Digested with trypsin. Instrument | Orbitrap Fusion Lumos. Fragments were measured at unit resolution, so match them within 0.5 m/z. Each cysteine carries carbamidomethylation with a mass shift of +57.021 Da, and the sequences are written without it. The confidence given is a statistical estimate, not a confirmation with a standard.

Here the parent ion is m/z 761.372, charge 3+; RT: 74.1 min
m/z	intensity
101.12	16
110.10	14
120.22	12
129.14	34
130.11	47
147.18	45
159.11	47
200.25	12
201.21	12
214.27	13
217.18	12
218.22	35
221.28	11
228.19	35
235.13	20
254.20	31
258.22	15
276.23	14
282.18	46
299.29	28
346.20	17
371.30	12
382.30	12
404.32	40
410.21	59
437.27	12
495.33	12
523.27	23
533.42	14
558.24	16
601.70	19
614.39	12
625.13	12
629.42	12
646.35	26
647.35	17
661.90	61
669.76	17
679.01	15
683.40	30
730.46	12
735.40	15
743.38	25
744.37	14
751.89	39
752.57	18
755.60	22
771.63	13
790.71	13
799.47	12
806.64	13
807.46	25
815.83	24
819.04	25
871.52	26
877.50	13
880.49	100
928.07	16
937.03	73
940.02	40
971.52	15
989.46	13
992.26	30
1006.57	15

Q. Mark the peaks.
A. 147.18 = y(1) +K; 218.22 = y(2) +A; 404.32 = y(3) +W; 533.42 = y(4) +E; 646.35 = y(5) +I; 989.46 = y(8) +PMD; 601.70 = y(10)^2 +GR; 683.40 = y(11)^2 +Y; 751.89 = y(12)^2 +H; 815.83 = y(13)^2 +Q; 880.49 = y(14)^2 +E; 937.03 = y(15)^2 +I; 282.18 = b(3) +(pyro)-QAV; 410.21 = b(4) +Q; 523.27 = b(5) +I; 819.04 = b(14)^2; 940.02 = b(16)^2 +IE; 129.14 = y(1)-H2O; 971.52 = y(8)-H2O; 254.20 = a(3); 495.33 = a(5) or y(8)^2; 755.60 = precursor-H2O^3; 110.10 = Imm-H; 159.11 = Imm-W

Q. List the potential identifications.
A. (pyro)-QAVQIEQHYGRPMDIEWAK
Match confidence: very high

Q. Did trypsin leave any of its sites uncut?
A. Zero missed sites.

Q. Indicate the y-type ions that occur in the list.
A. y1, y2, y3, y4, y5, y8, y10, y11, y12, y13, y14 and y15.

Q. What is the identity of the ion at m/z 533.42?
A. The m/z 533.42 peak is y(4), meaning the last 4 residues (EWAK), charge 1+.

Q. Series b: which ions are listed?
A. b3, b4, b5, b14 and b16.